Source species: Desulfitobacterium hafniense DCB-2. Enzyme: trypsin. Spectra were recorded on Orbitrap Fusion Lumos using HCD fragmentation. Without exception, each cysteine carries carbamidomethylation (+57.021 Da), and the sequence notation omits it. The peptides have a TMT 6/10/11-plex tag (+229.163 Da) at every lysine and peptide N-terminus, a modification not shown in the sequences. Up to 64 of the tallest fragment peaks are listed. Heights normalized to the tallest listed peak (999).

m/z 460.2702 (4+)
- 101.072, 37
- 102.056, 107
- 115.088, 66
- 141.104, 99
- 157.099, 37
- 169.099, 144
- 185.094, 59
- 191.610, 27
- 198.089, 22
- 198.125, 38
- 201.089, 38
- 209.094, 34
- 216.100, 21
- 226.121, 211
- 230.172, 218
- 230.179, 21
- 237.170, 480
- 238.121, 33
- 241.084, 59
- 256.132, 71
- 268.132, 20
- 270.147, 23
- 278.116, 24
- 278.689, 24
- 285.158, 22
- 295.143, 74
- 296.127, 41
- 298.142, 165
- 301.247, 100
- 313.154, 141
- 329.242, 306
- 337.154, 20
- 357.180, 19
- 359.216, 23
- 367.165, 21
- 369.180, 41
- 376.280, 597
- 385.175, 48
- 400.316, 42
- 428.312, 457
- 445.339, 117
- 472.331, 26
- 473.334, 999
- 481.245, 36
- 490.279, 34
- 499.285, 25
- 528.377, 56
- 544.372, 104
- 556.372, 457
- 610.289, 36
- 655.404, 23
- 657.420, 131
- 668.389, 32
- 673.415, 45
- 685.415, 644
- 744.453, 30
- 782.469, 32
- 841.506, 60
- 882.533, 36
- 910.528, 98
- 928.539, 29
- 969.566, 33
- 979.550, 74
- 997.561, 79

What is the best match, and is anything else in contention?
VVQEPQSPAEAPK (prob. 99%)

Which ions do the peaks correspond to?
Imm-Q (101.072), Imm-E (102.056), int(PA-CO) (141.104), int(SP-CO) (157.099), int(PA) (169.099), int(SP) (185.094), int(QS-H2O) (198.089), int(PQ-CO) (198.125), int(AE) (201.089), int(QS) (216.100), int(PQ) (226.121), cleaved tag (230.172), y2^2+ (237.170), int(SPA-H2O) (238.121), int(SPA) (256.132), int(PQS-H2O) (295.143), int(PAE) (298.142), a1 (301.247), int(PQS) (313.154), b1 (329.242), int(VQE) (357.180), int(PAEA) (369.180), y1 (376.280), int(SPAE) (385.175), a2 (400.316), b2 (428.312), y2 (473.334), int(PQSPA) (481.245), a3 (528.377), y3 (544.372), b3 (556.372), int(PQSPAE) (610.289), y4-H2O (655.404), a4 (657.420), b4-NH3 (668.389), y4 (673.415), b4 (685.415), y5 (744.453), b5 (782.469), y6 (841.506), a6 (882.533), b6 (910.528), y7 (928.539), a7 (969.566), b7-H2O (979.550), b7 (997.561)

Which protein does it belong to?
Acetyl-CoA carboxylase, biotin carboxyl carrier protein (Dhaf_3508, B8FQ65), residues 530 to 542.